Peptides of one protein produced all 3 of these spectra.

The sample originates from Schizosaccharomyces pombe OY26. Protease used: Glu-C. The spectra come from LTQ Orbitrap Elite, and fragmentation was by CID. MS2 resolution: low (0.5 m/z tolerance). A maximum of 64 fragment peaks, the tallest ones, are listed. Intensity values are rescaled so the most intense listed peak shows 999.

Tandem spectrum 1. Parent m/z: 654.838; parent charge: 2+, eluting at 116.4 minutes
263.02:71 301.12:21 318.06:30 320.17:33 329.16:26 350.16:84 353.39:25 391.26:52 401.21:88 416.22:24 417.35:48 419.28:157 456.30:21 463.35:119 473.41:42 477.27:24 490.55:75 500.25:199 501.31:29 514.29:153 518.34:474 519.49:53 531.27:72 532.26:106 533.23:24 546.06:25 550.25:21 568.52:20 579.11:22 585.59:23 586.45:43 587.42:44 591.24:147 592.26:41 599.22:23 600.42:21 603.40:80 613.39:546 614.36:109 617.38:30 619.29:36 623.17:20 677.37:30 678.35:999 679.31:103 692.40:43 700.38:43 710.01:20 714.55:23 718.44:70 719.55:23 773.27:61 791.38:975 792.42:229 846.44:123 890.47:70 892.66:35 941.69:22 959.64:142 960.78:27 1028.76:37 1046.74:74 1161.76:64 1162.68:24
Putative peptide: VTFAVLSQLSDE
Match probability: 99%
Peak annotations: 263.02: y2 +DE, 350.16: y3 +S, 463.35: y4 +L, 591.24: y5 +Q, 678.35: y6 +S, 791.38: y7 +L, 890.47: y8 +V, 419.28: b4, 518.34: b5 +V, 718.44: b7 +LS, 846.44: b8 +Q, 959.64: b9 +L, 1046.74: b10 +S, 1161.76: b11 +D, 401.21: b4-H2O, 500.25: b5-H2O, 613.39: b6-H2O, 700.38: b7-H2O, 320.17: a3, 391.26: a4, 603.40: a6, 519.49: b5 iso1, 592.26: y5 iso1, 614.36: b6-H2O iso1, 679.31: y6 iso1, 719.55: b7 iso1, 792.42: y7 iso1, 960.78: b9 iso1, 1162.68: b11 iso1

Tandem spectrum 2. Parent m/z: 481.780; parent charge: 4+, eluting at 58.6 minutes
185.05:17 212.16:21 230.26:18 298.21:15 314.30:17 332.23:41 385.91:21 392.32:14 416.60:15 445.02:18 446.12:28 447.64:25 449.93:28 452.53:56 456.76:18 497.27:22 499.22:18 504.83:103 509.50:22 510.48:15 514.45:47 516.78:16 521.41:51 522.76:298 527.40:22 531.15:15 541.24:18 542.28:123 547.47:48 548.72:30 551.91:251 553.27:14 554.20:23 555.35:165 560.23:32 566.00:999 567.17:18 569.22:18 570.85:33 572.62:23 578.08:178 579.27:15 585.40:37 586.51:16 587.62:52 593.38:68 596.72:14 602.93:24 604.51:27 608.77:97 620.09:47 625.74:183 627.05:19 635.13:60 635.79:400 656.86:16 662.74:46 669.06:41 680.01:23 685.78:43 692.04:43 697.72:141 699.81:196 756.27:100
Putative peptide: TKALLKDLNARDAPLRE
Match probability: 99%
Peak annotations: 514.45: y4, 585.40: y5 +A, 521.41: y9++, 578.08: y10++ +L, 635.79: y11++ +D, 699.81: y12++ +K, 756.27: y13++ +L, 542.28: y14+++ +L, 566.00: y15+++ +A, 608.77: y16+++ +K, 527.40: b5, 212.16: b2-H2O, 586.51: y5 iso1

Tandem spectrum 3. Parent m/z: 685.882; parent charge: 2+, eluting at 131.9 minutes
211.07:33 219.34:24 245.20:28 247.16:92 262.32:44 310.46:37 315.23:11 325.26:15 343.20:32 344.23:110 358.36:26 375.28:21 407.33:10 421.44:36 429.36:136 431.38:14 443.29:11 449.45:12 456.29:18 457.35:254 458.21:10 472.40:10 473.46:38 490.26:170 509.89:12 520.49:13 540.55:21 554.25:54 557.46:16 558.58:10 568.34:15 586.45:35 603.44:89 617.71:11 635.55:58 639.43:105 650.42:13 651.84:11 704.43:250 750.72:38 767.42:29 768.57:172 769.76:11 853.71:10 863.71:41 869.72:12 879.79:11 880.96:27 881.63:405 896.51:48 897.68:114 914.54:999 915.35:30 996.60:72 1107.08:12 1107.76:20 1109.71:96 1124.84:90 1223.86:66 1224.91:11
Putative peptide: VFPIPITLDLNE
Match probability: 99%
Peak annotations: 262.32: y2 +NE, 375.28: y3 +L, 490.26: y4 +D, 603.44: y5 +L, 704.43: y6 +T, 914.54: y8 +PI, 1124.84: y10 +PI, 247.16: b2 +VF, 344.23: b3 +P, 457.35: b4 +I, 554.25: b5 +P, 768.57: b7 +IT, 881.63: b8 +L, 996.60: b9 +D, 1109.71: b10 +L, 1223.86: b11 +N, 245.20: y2-NH3, 358.36: y3-NH3, 586.45: y5-NH3, 896.51: y8-H2O, 1107.76: y10-NH3, 863.71: b8-H2O, 219.34: a2, 429.36: a4, 639.43: a6, 458.21: b4 iso1, 769.76: b7 iso1, 915.35: y8 iso1, 1224.91: b11 iso1

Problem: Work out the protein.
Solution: Sulfate adenylyltransferase (sua1, P78937).

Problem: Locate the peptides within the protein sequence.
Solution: TKALLKDLNARDAPLRE (2-18), VFPIPITLDLNE (74-85), VTFAVLSQLSDE (476-487).

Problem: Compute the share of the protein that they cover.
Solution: The covered part amounts to 41 of 490 residues (8%).